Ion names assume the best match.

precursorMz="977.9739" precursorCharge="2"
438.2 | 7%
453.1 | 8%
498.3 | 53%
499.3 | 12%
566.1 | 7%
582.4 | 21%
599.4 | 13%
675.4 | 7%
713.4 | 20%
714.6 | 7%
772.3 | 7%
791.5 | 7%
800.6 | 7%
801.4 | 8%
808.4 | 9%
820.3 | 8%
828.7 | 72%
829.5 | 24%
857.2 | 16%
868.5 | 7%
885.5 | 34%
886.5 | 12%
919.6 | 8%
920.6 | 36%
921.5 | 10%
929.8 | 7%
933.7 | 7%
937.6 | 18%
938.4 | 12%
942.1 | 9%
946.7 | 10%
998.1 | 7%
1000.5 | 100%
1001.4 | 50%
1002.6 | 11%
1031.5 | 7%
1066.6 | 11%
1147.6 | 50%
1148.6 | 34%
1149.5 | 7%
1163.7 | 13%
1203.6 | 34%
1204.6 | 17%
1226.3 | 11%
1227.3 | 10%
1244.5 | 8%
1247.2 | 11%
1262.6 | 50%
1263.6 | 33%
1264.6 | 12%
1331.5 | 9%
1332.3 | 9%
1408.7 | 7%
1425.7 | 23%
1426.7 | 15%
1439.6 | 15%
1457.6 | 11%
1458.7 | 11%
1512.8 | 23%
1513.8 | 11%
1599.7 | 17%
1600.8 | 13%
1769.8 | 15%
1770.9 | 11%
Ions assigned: 498.3 = y4; 499.3 = y4 isotope; 582.4 = y5-NH3; 599.4 = y5; 675.4 = b6-H2O; 713.4 = y6; 714.6 = y6 isotope; 791.5 = y14-H2O++; 800.6 = y14++; 808.4 = b7; 857.2 = y15++; 868.5 = y8-NH3; 885.5 = y8; 886.5 = y8 isotope; 1000.5 = y9; 1001.4 = y9 isotope; 1147.6 = y10; 1148.6 = y10 isotope; 1244.5 = y11-H2O; 1262.6 = y11; 1263.6 = y11 isotope; 1408.7 = y12-NH3; 1425.7 = y12; 1426.7 = y12 isotope; 1439.6 = b13-H2O; 1457.6 = b13; 1458.7 = b13 isotope; 1512.8 = y13; 1513.8 = y13 isotope; 1599.7 = y14; 1600.8 = y14 isotope
Peptide call: ELLSSYDFDGDNTPIIR
Probability correct: 99%
Modifications: none
Chemical formula: C86H131N21O31
Precursor error: +0.6 ppm
Share of listed intensity explained: 60%
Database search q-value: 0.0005
Species: Mesomycoplasma hyopneumoniae
Measured neutral mass: 1953.933 Da
Order not fixed by the main ion series: E1-L2, G10-D11, P14-R17

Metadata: The study covers Mesomycoplasma hyopneumoniae 232 and Mycoplasma feriruminatoris. Recorded for this sample: strain: 232; material: cells; medium: Hayflick medium without glucose with 0.5% sodium pyruvate; time: 48 h growth. Protease used: trypsin. Spectra were acquired by CID fragmentation; the instrument was LTQ Orbitrap Velos. Fragment masses are of low resolution, good to about 0.5 m/z.